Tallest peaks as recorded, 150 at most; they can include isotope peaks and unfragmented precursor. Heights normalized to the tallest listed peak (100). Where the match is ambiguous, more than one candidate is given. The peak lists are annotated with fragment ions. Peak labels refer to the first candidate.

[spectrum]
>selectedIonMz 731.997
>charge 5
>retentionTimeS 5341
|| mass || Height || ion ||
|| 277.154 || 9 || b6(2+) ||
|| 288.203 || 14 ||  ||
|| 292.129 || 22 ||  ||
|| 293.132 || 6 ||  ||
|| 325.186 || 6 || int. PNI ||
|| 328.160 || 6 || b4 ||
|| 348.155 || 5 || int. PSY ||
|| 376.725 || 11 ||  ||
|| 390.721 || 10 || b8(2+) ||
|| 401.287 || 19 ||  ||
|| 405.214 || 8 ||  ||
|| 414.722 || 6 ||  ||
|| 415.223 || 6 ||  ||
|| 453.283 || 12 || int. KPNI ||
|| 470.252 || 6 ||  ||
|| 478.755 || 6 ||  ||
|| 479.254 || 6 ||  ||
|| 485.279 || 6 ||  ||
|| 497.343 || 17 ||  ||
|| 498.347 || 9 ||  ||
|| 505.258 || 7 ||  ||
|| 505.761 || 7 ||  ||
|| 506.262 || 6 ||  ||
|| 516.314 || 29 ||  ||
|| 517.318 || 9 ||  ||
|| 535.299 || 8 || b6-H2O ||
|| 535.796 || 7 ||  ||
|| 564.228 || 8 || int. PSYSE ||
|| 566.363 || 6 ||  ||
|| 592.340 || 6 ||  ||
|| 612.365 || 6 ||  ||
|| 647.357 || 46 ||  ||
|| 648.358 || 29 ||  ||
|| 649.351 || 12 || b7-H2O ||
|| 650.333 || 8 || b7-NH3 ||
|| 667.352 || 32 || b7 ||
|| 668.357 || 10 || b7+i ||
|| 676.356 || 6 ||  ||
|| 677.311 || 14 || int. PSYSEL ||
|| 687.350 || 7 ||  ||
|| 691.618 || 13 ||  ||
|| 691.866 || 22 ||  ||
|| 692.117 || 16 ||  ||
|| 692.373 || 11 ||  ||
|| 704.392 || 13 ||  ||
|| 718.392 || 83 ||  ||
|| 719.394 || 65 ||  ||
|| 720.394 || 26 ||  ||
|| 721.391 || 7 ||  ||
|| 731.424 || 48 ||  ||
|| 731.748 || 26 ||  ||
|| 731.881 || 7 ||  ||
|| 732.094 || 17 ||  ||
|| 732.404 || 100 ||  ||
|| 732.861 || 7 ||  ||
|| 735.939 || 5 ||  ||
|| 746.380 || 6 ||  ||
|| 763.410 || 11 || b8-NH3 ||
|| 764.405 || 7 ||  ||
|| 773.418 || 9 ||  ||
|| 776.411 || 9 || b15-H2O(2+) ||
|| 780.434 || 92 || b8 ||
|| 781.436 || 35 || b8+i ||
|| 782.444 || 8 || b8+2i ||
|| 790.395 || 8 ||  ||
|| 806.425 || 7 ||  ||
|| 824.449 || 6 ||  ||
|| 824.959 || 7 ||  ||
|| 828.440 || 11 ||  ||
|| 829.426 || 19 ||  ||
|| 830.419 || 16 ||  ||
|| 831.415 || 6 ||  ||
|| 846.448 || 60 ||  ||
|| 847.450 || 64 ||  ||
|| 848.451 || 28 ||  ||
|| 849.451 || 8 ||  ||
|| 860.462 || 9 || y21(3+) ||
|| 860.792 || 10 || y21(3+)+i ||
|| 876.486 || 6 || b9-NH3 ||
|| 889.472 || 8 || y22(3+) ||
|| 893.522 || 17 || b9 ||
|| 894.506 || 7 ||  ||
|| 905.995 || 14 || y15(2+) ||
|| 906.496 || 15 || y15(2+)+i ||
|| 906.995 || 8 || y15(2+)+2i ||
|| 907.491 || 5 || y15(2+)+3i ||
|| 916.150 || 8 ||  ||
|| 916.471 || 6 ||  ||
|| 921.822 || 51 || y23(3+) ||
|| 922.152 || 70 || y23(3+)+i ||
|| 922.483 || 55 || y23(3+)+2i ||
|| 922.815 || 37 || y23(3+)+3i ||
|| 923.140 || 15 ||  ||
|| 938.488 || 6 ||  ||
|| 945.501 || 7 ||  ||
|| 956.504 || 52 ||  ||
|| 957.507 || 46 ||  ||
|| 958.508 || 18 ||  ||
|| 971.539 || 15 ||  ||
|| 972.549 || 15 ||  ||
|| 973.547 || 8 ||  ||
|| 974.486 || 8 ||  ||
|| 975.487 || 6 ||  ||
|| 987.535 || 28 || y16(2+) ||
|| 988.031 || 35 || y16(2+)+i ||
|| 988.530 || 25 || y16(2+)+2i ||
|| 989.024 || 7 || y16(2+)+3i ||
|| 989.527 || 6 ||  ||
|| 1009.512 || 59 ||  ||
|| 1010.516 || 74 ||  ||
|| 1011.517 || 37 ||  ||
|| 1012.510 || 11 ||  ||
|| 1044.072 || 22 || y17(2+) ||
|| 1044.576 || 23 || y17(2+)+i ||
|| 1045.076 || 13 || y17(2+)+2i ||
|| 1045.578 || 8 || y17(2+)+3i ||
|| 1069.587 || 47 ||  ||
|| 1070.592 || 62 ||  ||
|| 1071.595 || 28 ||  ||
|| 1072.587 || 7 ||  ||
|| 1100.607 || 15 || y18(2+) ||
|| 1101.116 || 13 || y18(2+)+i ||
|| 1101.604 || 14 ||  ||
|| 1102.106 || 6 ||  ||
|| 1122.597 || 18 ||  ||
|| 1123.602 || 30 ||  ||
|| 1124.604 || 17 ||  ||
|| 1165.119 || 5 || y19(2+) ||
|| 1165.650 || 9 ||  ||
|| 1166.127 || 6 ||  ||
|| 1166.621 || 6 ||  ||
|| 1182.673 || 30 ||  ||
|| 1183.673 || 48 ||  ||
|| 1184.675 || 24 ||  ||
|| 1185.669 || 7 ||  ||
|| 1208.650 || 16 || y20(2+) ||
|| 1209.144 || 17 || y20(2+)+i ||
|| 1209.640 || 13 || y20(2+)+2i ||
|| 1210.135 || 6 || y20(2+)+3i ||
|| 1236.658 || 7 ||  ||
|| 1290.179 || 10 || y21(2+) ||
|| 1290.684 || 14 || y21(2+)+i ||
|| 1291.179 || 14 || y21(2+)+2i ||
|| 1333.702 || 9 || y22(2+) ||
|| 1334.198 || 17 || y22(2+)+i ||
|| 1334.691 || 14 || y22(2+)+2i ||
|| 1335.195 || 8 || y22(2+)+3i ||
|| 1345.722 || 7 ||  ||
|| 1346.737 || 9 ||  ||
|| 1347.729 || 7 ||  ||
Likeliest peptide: NGGVKPNIIPSYSELIYYFRAPSMKELQVLTK (very likely)
Elemental formula: C169H267N41O47S
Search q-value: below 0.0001
From protein: Xaa-Arg dipeptidase (PM20D2, Q8IYS1)
Position in protein: 257-288
Neutral mass: 3654.949 Da

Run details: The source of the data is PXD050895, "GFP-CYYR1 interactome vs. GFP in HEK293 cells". The sample analysed here came from Homo sapiens. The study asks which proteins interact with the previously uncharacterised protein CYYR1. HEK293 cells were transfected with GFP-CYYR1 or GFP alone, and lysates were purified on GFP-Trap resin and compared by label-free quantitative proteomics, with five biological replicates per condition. The sample: strain: HEK293; material: cell lysate; extract: GFP-Trap affinity pull-down. Protein digestion was performed with trypsin. Instrument: Q Exactive HF-X, HCD.